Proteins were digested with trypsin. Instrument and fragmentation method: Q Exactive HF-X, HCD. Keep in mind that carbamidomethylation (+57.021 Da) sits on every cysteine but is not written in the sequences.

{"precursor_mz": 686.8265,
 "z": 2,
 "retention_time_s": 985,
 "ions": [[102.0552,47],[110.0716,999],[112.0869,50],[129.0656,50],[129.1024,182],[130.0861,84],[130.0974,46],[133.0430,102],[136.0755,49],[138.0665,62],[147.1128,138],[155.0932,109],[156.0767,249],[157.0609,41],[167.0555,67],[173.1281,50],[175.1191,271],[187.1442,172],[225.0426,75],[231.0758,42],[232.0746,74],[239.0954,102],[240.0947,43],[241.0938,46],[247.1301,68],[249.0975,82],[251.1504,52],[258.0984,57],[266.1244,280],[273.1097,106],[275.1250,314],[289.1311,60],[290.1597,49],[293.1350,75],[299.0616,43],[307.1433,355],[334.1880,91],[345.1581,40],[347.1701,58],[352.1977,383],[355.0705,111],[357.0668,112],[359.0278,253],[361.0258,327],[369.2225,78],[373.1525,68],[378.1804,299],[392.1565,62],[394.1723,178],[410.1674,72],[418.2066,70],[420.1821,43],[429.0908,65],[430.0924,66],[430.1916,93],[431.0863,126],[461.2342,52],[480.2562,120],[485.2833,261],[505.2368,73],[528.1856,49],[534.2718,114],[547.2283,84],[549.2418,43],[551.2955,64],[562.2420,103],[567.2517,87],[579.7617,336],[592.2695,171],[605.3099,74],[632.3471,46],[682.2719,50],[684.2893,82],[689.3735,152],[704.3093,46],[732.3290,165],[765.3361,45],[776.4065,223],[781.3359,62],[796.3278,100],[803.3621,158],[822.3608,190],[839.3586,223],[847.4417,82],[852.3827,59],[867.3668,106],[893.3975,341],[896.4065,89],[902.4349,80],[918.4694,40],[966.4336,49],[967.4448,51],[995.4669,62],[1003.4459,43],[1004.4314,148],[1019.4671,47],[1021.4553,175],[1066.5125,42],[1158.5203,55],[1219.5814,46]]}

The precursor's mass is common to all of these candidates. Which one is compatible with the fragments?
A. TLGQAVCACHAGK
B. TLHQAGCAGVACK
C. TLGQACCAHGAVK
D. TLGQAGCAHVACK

The answer is B, TLHQAGCAGVACK. In terms of matched b and y ions, the counts are 3 for A, 17 for B, 3 for C and 8 for D.

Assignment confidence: firm, 99%
Peak assignments: imm. H = 110.0716, b3 = 352.1977, y2 = 307.1433, y9 = 893.3975, y11++ = 579.7617, y3 = 378.1804, y8 = 822.3608, y1-H2O = 129.1024, y10 = 1021.4553, a2 = 187.1442, y10-NH3 = 1004.4314, y1 = 147.1128, b4 = 480.2562, y5 = 534.2718, imm. C(cam) = 133.0430, b3-H2O = 334.1880, b9 = 896.4065, y1-NH3 = 130.0861, y6 = 605.3099, b5 = 551.2955, b10 = 995.4669, y2-H2O = 289.1311, y11 = 1158.5203, y7 = 765.3361, b11 = 1066.5125